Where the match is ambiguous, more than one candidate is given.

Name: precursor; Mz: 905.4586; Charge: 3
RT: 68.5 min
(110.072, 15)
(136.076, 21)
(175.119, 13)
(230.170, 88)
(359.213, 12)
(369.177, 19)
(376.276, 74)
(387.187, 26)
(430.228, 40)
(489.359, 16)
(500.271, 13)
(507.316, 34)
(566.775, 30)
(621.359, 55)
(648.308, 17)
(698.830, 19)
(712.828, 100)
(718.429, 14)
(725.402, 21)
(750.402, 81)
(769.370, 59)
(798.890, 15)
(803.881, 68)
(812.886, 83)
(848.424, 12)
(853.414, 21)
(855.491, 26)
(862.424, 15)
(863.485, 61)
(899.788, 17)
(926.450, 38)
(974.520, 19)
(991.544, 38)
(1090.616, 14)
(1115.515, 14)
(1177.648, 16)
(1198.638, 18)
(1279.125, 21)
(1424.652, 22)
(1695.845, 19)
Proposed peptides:
1. [TMT6plex]-EAARSDSGEYELSVQIENMK[TMT6plex] - very strong, 99%
Modifications: a TMT 6/10/11-plex tag on the N-terminus and a TMT 6/10/11-plex tag on K20; Elemental formula: C109[13C]8H190N28[15N]2O41S; Theoretical neutral mass: 2713.3635 Da; Precursor mass error: -3.5 ppm; Share of listed intensity explained: 80%; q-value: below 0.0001; Taxon: Equus caballus; Neutral mass: 2713.354 Da; Order taken from the database: A2-D6, S7-E9
Peak assignments: 376.276: y1, 507.316: y2, 621.359: y3, 750.402: y4, 863.485: y5, 991.544: y6, 1090.616: y7, 1177.648: y8, 359.213: b1, 430.228: b6²⁺, 566.775: b9²⁺, 648.308: b10²⁺, 1424.652: b11, 712.828: b11²⁺, 769.370: b12²⁺, 812.886: b13²⁺, 862.424: b14²⁺, 926.450: b15²⁺, 974.520: y6-NH3, 1115.515: b9-NH3, 803.881: b13-H2O²⁺, 853.414: b14-H2O²⁺, 899.788: precursor-NH3³⁺, 136.076: imm Y, 230.170: whole tag

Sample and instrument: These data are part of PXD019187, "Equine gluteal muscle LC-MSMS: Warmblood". In terms of species, the sample is from Equus caballus. Enzyme used for proteolysis: trypsin. For these measurements the instrument was Q Exactive HF.